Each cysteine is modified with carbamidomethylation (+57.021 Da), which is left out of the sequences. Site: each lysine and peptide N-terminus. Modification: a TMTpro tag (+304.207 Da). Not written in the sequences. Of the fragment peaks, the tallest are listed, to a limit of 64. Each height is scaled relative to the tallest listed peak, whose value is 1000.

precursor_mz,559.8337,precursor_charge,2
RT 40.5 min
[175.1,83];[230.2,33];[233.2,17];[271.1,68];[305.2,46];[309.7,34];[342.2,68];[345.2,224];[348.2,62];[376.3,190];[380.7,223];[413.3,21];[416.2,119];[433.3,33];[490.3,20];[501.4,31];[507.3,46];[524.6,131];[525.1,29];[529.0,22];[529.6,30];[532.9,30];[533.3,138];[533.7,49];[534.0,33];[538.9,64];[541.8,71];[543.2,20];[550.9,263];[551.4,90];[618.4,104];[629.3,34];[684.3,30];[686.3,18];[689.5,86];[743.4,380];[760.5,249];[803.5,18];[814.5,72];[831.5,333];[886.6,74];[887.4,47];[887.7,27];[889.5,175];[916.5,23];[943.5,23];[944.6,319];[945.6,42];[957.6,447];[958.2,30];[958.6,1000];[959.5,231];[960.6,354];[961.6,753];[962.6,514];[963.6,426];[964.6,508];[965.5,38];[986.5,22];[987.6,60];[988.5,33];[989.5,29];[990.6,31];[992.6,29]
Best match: AGGQAAALR
Estimated probability: 0.99
Other possibilities: none
PTMs: only the fixed ones
Formula: C41[13C]7H84N14[15N]2O14
Matched intensity: 28%
Bond coverage: 8 of 8
Organism: Streptomyces formicae
Precursor neutral mass: 1117.653 Da
Order taken from the database: none
Fragment assignments: 175.1 [y1], 501.4 [y5], 629.3 [y6], 743.4 [y8], 376.3 [b1], 433.3 [b2], 490.3 [b3], 618.4 [b4], 689.5 [b5], 760.5 [b6], 831.5 [b7], 944.6 [b8], 271.1 [y2-NH3], 342.2 [y3-NH3], 413.3 [y4-NH3], 814.5 [b7-NH3], 348.2 [a1], 803.5 [a7], 550.9 [prec-H2O 2+], 945.6 [b8 iso1]

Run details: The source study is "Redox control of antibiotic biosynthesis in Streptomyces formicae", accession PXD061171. Sample from Streptomyces formicae. Sample details: material: whole-cell biomass; medium: SFM agar; time: 5 days growth. Digest: trypsin. Which instrument and fragmentation? Orbitrap Eclipse and CID. Fragment masses are of low resolution, good to about 0.5 m/z.